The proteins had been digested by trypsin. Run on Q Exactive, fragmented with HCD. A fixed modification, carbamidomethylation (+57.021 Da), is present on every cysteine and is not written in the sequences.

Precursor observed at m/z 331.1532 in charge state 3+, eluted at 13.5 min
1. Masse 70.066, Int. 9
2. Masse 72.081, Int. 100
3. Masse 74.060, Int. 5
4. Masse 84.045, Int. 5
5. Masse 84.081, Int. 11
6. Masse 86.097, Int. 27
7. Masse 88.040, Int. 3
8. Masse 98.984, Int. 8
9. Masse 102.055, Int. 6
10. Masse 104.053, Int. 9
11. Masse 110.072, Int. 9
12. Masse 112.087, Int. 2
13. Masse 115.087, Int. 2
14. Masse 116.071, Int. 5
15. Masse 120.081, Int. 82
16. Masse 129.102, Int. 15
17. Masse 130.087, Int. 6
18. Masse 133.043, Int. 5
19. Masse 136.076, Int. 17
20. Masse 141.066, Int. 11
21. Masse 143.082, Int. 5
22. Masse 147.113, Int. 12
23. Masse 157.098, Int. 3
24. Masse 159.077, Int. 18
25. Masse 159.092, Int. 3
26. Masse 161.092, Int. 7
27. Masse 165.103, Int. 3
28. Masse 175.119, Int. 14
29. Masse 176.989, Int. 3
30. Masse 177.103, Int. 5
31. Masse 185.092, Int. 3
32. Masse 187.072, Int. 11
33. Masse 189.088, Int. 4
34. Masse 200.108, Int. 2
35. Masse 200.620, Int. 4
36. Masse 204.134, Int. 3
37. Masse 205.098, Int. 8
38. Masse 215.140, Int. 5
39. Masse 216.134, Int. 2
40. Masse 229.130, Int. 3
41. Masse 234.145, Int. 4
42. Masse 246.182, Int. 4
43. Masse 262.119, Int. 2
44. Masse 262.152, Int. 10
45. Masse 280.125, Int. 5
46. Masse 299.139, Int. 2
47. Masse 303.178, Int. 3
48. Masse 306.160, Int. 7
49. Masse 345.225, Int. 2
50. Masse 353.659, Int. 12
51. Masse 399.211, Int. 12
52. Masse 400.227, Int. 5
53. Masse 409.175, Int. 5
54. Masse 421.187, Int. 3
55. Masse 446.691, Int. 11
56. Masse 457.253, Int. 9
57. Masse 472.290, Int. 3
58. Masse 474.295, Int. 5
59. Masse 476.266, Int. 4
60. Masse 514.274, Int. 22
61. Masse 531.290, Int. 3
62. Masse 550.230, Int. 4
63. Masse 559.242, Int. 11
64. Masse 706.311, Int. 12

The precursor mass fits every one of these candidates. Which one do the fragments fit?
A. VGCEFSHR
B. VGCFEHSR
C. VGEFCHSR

Option C: VGEFCHSR. Matches (b and y ions) = 6 for A, 7 for B and 10 for C.

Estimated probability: 99%
Ion assignments:
72.081  Imm-V
84.045  Imm-E-H2O
102.055  Imm-E
110.072  Imm-H
112.087  Imm-R-NH3
120.081  Imm-F
129.102  a(2)
133.043  Imm-C(cam)
157.098  b(2)
159.077  internal-GE-CO
175.119  y(1)
187.072  internal-GE
200.108  y(3)^2
262.152  y(2)
280.125  y(4)^2
353.659  y(5)^2
399.211  y(3)
446.691  y(7)^2
559.242  y(4)
706.311  y(5)